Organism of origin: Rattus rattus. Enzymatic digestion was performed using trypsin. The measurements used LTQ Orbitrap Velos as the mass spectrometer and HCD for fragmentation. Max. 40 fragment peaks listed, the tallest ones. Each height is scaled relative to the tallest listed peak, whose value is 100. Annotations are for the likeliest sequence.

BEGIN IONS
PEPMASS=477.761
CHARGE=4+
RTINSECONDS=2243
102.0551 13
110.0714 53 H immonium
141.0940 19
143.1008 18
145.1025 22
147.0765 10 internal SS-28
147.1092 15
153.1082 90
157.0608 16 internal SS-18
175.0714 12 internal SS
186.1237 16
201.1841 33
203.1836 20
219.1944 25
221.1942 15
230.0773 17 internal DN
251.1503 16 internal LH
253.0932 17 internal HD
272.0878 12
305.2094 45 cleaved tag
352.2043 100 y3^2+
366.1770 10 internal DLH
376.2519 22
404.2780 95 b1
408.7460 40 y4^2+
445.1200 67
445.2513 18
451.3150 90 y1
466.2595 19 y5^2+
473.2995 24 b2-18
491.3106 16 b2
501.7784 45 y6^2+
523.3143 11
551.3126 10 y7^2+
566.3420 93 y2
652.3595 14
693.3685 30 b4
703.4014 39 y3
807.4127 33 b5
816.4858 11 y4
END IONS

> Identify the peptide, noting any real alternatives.
#1 (+304.21)-VSSDNVADLHDK(+304.21) (prob. 0.99)